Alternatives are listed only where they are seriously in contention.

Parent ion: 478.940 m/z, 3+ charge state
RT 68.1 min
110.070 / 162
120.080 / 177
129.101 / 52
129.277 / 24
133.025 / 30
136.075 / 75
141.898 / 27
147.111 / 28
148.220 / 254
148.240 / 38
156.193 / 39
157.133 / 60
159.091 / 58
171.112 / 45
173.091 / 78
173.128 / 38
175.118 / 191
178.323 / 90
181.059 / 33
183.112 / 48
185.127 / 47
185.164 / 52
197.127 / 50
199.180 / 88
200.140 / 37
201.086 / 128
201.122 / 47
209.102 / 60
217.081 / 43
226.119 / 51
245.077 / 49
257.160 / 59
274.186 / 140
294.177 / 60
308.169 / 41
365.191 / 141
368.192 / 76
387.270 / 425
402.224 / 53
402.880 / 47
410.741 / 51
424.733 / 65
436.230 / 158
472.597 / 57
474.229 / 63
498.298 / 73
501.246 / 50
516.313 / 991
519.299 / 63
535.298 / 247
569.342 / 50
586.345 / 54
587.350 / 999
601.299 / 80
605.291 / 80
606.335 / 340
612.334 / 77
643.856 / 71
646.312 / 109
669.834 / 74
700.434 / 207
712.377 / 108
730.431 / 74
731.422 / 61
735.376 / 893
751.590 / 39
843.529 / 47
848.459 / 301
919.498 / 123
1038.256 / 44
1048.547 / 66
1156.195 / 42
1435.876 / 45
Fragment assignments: 175.12: y1+ +R | 274.19: y2+ +V | 387.27: y3+ +I | 516.31: y4+ +E | 587.35: y5+ +A | 294.18: y5++ | 700.43: y6+ +L | 365.19: b3+ +NIH | 436.23: b4+ +A | 535.30: b5+ +V | 606.34: b6+ +A | 735.38: b7+ +E | 368.19: b7++ | 848.46: b8+ +L | 424.73: b8++ | 919.50: b9+ +A | 1048.55: b10+ +E | 257.16: y2-NH3+ | 498.30: y4-H2O+ | 569.34: y5-H2O+ | 200.14: a2+ | 157.13: LA-CO internal | 171.11: AV internal | 173.09: AE-CO internal | 185.13: LA internal | 201.09: AE internal | 209.10: HA internal | 308.17: HAV internal | 110.07: imm. H
Top candidate: NIHAVAELAEIVR
ID confidence: firm
PTMs: none | Elemental formula: C63H107N19O19 | Bonds covered: 10 of 12 | Measured neutral mass: 1433.798 Da

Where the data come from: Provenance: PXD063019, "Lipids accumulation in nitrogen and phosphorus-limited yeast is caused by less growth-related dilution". Species listed for the study: Yarrowia lipolytica and Rhodotorula toruloides. Sample details: strain: IFO0880; material: cells; method: label-free data-dependent acquisition, Orbitrap Fusion Lumos. Protein cleavage by trypsin. MS/MS fragmentation: HCD.